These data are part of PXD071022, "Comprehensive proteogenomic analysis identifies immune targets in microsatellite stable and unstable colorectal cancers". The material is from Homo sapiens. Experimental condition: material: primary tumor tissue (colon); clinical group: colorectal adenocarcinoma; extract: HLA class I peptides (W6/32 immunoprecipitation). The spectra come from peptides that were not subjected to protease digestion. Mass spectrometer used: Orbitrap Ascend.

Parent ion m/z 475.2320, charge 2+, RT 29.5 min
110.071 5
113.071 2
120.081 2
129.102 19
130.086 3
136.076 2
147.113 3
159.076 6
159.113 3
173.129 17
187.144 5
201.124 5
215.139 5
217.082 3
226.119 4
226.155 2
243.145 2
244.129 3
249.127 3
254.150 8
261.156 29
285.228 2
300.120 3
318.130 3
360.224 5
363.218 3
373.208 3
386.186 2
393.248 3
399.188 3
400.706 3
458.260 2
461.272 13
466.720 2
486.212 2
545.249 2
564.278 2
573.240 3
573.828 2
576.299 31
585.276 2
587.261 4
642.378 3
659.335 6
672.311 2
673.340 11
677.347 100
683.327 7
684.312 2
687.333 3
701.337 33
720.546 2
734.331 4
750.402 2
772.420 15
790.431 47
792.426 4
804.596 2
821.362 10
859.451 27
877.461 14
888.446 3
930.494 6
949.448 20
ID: KSFGGSHVM, fairly confident
Mods: none; Elemental formula: C41H64N12O12S; Backbone bonds with an ion: 6 of 8; Precursor neutral mass: 948.449 Da
Fragment ions:
- immonium H, 110.071
- immonium F, 120.081
- y2, 249.127
- y3, 386.186
- b8++, 400.706
- prec-NH3++, 466.720
- b6, 564.278
- y6, 587.261
- a7, 673.340
- b7-H2O, 683.327
- b7-NH3, 684.312
- b7, 701.337
- y7, 734.331
- y8, 821.362
Probable second peptide in the scan: ASLTDTVNK, charge 2, m/z 474.75; its peaks: y1 147.113, b2 159.076, y2 261.156, y3 360.224, b4 373.208, y4 461.272, y5 576.299, y6 677.347, y7 790.431, y8 877.461